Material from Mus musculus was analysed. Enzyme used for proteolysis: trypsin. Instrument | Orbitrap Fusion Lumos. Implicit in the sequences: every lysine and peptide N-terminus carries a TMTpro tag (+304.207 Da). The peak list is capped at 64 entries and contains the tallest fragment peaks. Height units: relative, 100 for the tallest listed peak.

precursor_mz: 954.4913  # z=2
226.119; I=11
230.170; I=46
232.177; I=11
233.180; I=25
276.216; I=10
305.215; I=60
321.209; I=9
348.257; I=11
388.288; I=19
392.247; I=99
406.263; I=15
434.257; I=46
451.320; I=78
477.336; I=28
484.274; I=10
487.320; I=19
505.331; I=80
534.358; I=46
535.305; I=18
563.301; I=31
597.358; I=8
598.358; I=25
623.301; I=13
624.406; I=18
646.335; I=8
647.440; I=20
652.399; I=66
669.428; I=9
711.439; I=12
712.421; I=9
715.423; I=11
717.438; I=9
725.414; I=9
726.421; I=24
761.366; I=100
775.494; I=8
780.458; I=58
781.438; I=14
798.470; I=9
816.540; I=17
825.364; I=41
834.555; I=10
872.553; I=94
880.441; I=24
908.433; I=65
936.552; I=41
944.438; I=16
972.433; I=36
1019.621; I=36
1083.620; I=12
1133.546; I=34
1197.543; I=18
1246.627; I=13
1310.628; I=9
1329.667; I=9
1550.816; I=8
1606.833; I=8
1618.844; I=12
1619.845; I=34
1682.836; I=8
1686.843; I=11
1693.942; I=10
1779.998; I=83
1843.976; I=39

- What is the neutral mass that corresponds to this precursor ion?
  1906.968 Da = 2 × (m/z − 1.00728).

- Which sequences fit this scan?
  EEM(ox)DFPQLM(ox)K
Est. probability: 99%

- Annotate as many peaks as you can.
  * 305.22 = cleaved tag
* 406.26 = a1
* 434.26 = b1
* 451.32 = y1
* 534.36 = y2-64
* 535.31 = a2
* 563.30 = b2
* 598.36 = y2
* 646.34 = b3-64
* 647.44 = y3-64
* 711.44 = y3
* 761.37 = b4-64
* 825.36 = b4
* 872.55 = y5-64
* 908.43 = b5-64
* 936.55 = y5
* 944.44 = a5
* 972.43 = b5
* 1019.62 = y6-64
* 1083.62 = y6
* 1133.55 = b7-64
* 1197.54 = b7
* 1246.63 = b8-64
* 1310.63 = b8

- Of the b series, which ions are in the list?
  b1, b2, b4, b5, b7 and b8.

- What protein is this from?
  Eukaryotic translation initiation factor 3 subunit D (Eif3d, O70194), residues 172 to 181.